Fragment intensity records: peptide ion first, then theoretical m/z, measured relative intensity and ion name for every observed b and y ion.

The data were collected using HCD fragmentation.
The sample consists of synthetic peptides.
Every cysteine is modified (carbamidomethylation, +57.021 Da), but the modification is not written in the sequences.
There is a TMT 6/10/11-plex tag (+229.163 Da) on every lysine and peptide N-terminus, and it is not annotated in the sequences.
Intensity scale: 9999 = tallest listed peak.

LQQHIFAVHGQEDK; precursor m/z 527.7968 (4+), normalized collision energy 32
343.254,700 = b(1)
368.719,9999 = b(4)²⁺
374.706,200 = y(4)²⁺
376.276,3601 = y(1)
403.216,100 = y(5)²⁺
425.261,3300 = b(5)²⁺
435.254,1300 = b(9)³⁺
454.261,1200 = b(10)³⁺
471.313,2400 = b(2)
471.746,5400 = y(6)²⁺
491.303,3999 = y(2)
496.947,1700 = b(11)³⁺
498.795,2400 = b(6)²⁺
503.939,1200 = y(11)³⁺
521.280,1300 = y(7)²⁺
534.314,6498 = b(7)²⁺
539.961,900 = b(12)³⁺
556.799,1400 = y(8)²⁺
578.304,500 = b(13)³⁺
583.848,2600 = b(8)²⁺
599.371,7900 = b(3)
620.345,5898 = y(3)
630.333,9599 = y(9)²⁺
652.377,1000 = b(9)²⁺
680.888,1000 = b(10)²⁺
686.875,4299 = y(10)²⁺
736.430,3000 = b(4)
744.917,200 = b(11)²⁺
748.404,1500 = y(4)
755.404,900 = y(11)²⁺
805.425,5497 = y(5)
849.514,300 = b(5)
942.484,1200 = y(6)
996.583,200 = b(6)
1041.553,200 = y(7)
1067.620,400 = b(7)
1112.590,100 = y(8)
1166.688,700 = b(8)

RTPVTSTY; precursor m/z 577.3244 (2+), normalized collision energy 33
182.081,3100 = y(1)
283.129,4299 = y(2)
342.224,1400 = b(4)²⁺
386.271,900 = b(1)
392.748,2099 = b(5)²⁺
436.264,3000 = b(6)²⁺
486.787,9999 = b(7)²⁺
667.330,1300 = y(6)
683.440,1200 = b(4)
784.488,900 = b(5)
871.520,1300 = b(6)

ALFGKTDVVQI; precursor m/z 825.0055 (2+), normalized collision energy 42
132.102,100 = y(1)
260.160,100 = y(2)
301.207,2700 = b(1)
414.291,1899 = b(2)
488.323,300 = b(5)²⁺
538.847,200 = b(6)²⁺
561.360,800 = b(3)
596.361,9999 = b(7)²⁺
618.381,400 = b(4)
645.895,1400 = b(8)²⁺
695.429,700 = b(9)²⁺
759.458,200 = b(10)²⁺
1088.651,100 = y(8)
1191.714,600 = b(7)
1235.720,200 = y(9)

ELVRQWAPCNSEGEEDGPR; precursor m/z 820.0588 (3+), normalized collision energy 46
175.119,3000 = y(1)
272.172,600 = y(2)
329.193,9999 = y(3)
359.213,2400 = b(1)
364.237,1000 = b(4)²⁺
428.266,500 = b(5)²⁺
444.220,400 = y(4)
472.297,2600 = b(2)
521.306,500 = b(6)²⁺
556.824,600 = b(7)²⁺
571.365,1700 = b(3)
573.263,400 = y(5)
727.466,800 = b(4)
742.388,400 = b(10)²⁺
759.327,700 = y(7)
888.369,100 = y(8)
975.401,200 = y(9)
1089.444,200 = y(10)
1112.641,200 = b(7)
1346.528,200 = y(12)